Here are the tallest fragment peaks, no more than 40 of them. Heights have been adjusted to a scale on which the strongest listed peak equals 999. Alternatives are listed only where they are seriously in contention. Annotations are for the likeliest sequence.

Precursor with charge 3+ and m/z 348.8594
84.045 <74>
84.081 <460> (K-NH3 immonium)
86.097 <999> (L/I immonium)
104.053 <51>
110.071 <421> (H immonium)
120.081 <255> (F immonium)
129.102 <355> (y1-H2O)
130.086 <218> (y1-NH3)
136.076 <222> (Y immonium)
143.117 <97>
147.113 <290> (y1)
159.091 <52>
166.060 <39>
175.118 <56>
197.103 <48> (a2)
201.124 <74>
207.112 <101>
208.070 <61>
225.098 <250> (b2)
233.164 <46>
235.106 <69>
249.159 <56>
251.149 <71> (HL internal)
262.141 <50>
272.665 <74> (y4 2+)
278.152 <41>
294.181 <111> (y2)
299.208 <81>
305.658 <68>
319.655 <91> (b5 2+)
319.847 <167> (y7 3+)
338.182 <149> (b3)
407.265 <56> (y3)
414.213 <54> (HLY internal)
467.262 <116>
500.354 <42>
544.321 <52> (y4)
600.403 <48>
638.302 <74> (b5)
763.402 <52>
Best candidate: SHLYHLFK [99%]
Mods: none
Molecular formula: C51H73N13O11
Theoretical neutral mass: 1043.5553 Da
Explained intensity: 78%
Backbone bonds with an ion: 7 of 7
Neutral mass: 1043.556 Da

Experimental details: Source species: Maribacter sp. MAR_2009_72. The digesting enzyme was trypsin. Fragmentation was carried out by HCD, with Q Exactive HF as the instrument.